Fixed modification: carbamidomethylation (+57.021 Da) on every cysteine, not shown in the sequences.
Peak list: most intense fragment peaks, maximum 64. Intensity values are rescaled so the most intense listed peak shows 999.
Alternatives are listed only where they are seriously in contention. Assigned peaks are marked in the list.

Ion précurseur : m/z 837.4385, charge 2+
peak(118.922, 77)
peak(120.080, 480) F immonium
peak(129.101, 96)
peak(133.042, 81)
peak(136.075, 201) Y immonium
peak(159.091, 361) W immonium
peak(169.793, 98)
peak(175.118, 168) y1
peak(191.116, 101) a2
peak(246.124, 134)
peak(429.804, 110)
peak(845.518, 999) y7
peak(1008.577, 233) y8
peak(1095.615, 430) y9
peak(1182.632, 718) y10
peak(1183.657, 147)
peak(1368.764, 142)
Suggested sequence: AFSWSSYPTILFVR
How sure: highly likely, 90%
Other candidates: nothing close
Formula: C82H116N18O20; Theoretical neutral mass: 1672.8613 Da; Bonds covered: 5 of 13; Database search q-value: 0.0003

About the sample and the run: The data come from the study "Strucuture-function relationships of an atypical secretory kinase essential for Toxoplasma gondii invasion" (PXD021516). The sample analysed here came from Toxoplasma gondii GT1. Enzyme used for proteolysis: trypsin. Spectra from Q Exactive Plus.